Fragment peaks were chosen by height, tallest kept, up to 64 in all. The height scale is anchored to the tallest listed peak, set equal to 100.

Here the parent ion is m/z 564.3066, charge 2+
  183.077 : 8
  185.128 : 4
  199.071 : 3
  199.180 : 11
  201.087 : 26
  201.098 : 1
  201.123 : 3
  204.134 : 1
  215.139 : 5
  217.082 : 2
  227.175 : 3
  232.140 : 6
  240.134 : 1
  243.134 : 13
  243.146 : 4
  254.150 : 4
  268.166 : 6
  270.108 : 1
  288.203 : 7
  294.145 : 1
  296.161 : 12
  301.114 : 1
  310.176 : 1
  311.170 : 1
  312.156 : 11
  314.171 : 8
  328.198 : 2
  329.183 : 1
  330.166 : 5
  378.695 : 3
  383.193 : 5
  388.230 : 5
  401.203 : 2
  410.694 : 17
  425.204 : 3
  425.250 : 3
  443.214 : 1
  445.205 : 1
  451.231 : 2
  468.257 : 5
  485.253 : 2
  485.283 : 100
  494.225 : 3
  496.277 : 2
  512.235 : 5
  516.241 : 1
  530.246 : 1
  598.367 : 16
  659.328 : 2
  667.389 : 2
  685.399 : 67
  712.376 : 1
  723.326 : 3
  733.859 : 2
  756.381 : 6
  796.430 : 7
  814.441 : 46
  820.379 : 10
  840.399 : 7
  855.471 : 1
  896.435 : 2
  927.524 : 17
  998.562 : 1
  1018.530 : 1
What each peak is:
183.077,b2-H2O
185.128,internal-AL
199.071,internal-ES-H2O
201.087,b2
201.123,internal-SL
215.139,internal-LE-CO
217.082,internal-ES
232.140,y2
243.134,internal-LE
243.146,y5²⁺
254.150,internal-PGV
268.166,internal-LPG
296.161,b3-H2O
311.170,internal-PGVG
312.156,internal-LES-H2O
314.171,b3
330.166,internal-LES
388.230,y4
401.203,internal-ALES
425.204,b4-H2O
443.214,b4
468.257,y5-NH3
485.283,y5
512.235,b5-H2O
530.246,b5
598.367,y6
667.389,y7-H2O
685.399,y7
796.430,y8-H2O
814.441,y8
927.524,y9
998.562,y10
Putative peptide: EALESLPGVGR (0.99)
Formula: C48H82N14O17
Theoretical neutral mass: 1126.5982 Da
Mass error: +0.4 ppm
Backbone bonds with an ion: 8 of 10
Source protein: Endonuclease III (nth, Q8KBS3)
Position in protein: 112-122
Organism: Chlorobaculum tepidum
Measured neutral mass: 1126.599 Da
Stretches of unproven order: G8-V9, G10-R11

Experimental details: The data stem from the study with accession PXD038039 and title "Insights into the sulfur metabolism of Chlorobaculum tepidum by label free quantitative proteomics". The sample originates from Chlorobaculum tepidum TLS. The sample: material: whole cell lysate; time: 40 hours post incubation. Digested with trypsin. Ions fragmented via HCD.